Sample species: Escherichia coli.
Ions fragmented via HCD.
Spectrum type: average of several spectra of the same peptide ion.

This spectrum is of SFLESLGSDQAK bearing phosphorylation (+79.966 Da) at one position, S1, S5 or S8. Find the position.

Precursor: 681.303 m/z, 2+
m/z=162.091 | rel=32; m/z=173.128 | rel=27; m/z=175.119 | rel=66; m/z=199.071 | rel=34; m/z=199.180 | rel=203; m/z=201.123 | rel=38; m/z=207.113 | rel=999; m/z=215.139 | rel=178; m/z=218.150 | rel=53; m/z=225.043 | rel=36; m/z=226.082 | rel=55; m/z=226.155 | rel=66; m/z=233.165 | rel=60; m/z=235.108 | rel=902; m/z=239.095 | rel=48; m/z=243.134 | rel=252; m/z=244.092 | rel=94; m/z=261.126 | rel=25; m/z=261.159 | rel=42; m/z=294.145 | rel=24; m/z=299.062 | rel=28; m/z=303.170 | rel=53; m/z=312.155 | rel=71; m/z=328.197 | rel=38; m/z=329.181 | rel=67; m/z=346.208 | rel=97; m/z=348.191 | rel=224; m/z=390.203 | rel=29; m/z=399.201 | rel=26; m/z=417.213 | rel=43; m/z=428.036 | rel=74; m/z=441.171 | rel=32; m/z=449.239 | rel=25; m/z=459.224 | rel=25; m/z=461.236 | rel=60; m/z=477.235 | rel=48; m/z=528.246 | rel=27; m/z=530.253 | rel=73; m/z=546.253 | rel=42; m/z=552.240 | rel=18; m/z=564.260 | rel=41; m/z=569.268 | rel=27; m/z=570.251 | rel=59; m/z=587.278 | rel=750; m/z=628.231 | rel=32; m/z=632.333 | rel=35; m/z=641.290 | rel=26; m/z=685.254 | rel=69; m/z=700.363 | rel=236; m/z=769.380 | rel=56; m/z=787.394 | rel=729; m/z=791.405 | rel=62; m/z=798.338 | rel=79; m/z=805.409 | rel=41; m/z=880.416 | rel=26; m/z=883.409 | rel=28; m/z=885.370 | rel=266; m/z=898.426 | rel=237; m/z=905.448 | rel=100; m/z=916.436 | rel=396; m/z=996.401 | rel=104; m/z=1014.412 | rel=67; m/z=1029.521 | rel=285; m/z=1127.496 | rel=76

S8 carries the modification: SFLESLGS(ph)DQAK. Compatible with y5+ at 628.231, y6+ at 685.254 and y7+ at 798.338: S8. Not compatible: S5. b2+ at 235.108, b3+ at 348.191 and y8+ at 885.370 can be matched with the modification on S8, but not with it on S1.

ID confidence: high, 99%
Peak annotations: 218.150 y2+, 346.208 y3+, 461.236 y4+, 628.231 y5+, 685.254 y6+, 798.338 y7+, 885.370 y8+, 1014.412 y9+, 1127.496 y10+, 235.108 b2+, 348.191 b3+, 477.235 b4+, 564.260 b5+, 201.123 y2-NH3+, 328.197 y3-H2O+, 329.181 y3-NH3+, 530.253 y5-H3PO4+, 587.278 y6-H3PO4+, 294.145 y6-H3PO4++, 700.363 y7-H3PO4+, 787.394 y8-H3PO4+, 916.436 y9-H3PO4+, 996.401 y9-H2O+, 1029.521 y10-H3PO4+, 459.224 b4-H2O+, 546.253 b5-H2O+, 207.113 a2+, 449.239 a4+, 215.139 internal LE-CO, 233.165 internal FL-CO, 243.134 internal LE, 244.092 internal DQ, 261.159 internal FL, 390.203 internal FLE